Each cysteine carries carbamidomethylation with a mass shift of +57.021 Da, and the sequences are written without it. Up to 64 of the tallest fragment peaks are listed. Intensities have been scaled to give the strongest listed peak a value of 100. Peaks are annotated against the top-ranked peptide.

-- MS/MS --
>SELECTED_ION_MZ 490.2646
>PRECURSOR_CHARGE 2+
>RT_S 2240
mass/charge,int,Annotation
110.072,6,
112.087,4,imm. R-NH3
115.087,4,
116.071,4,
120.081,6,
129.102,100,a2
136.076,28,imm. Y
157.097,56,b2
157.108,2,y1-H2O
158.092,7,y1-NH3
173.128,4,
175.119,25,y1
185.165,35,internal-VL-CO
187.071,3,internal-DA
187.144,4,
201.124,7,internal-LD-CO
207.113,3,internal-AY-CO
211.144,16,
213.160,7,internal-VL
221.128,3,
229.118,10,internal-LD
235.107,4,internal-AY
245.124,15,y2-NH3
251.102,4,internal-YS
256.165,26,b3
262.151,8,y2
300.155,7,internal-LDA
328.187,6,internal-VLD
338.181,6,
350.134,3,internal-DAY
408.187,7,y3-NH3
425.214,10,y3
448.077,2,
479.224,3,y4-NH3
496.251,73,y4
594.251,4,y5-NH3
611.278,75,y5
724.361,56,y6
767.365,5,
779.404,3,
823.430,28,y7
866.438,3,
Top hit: GVVLDAYSR (prob. 0.99)
Modified residues: none; Molecular formula: C43H70N12O14; Error: +1.2 ppm; Matched intensity: 90%; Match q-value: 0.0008; Protein match: CO2 hydration protein (chpX, Q8VPV3); Observed mass: 978.515 Da; Specificity: one end was not made by the enzyme; Residues whose order the peaks leave open: G1-V2

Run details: Species sampled: Synechococcus elongatus PCC 7942 = FACHB-805. The sample: strain: PCC 7942; material: isolated thylakoid membranes; genotype: wild type; medium: BG11; treatment: growth light (40 µmol photons m-2 s-1); time: 14 days. Proteins were cut into peptides with trypsin. The spectra were recorded on Q Exactive.